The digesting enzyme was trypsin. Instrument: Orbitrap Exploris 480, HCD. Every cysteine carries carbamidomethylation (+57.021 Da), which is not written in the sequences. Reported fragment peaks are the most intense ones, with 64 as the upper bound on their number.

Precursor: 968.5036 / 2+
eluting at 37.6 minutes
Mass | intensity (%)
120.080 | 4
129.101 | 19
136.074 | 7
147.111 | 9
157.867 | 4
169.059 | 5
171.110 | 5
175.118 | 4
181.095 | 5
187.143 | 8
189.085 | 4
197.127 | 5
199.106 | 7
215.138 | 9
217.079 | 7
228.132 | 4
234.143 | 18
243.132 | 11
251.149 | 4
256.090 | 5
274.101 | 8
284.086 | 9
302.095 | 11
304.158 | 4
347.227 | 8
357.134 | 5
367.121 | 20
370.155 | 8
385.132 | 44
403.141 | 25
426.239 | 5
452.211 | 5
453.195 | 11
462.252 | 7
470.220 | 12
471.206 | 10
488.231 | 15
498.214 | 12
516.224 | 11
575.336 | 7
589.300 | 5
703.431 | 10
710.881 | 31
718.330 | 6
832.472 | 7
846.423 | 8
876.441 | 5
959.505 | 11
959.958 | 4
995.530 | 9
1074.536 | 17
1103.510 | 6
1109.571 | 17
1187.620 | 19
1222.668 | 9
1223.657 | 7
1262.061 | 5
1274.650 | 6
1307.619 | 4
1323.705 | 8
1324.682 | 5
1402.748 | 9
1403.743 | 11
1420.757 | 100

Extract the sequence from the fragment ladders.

Since the precursor at m/z 968.5036 has charge 2+, its neutral mass is 1934.993 Da.

From a start of water plus a proton (19.018), the y ions read from the C-terminal end:
y1 147.111: +128.093 = K
y2 234.143: +87.032 = S
y3 347.227: +113.084 = L/I
y4 462.252: +115.025 = D
y5 575.336: +113.084 = L/I
y6 703.431: +128.095 = K
y7 832.472: +129.041 = E
y8 995.530: +163.058 = Y
y9 1109.571: +114.041 = N
y10 1222.668: +113.097 = L/I
y11 1323.705: +101.037 = T
y12 1420.757: +97.052 = P
Gap between the last y ion and the whole peptide (MH+): 515.24 = a stretch of undetermined residues

From a start of one proton (1.007), the b ions read from the N-terminal end:
b(n) 302.095: +301.088 = a gap, perhaps D + W
b(n) 403.141: +101.046 = T
b(n) 516.224: +113.083 = L/I

Reading, N- to C-terminus: [gap 301.088]TLPTLNYEKLDLSK (unresolved stretches are given as masses). Leu and Ile weigh the same, so both are written L.

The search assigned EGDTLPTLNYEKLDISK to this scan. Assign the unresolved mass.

301.088: EGD, 301.091 by calculation
Its calculated mass is 1934.984 Da, and the precursor gives 1934.993.

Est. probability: 99%
Assigned peaks: 1420.757 = y12, 385.132 = b4-H2O, 710.881 = y12 2+, 403.141 = b4, 129.101 = y1-H2O, 234.143 = y2, 1109.571 = y9, 488.231 = a5, 498.214 = b5-H2O, 302.095 = b3, 516.224 = b5, 1403.743 = y12-NH3, 703.431 = y6, 284.086 = b3-H2O, 147.111 = y1, 215.138 = internal TL, 1222.668 = y10, 995.530 = y8, 1402.748 = y12-H2O, 347.227 = y3, 274.101 = a3, 1323.705 = y11, 187.143 = internal TL-CO, 832.472 = y7, 136.074 = imm Y, 199.106 = internal PT, 462.252 = y4, 217.079 = internal DT, 575.336 = y5, 718.330 = internal PTLNYE, 171.110 = internal PT-CO, 197.127 = internal TL-H2O, 181.095 = internal PT-H2O, 169.059 = b2-H2O, 228.132 = internal LN, 189.085 = internal DT-CO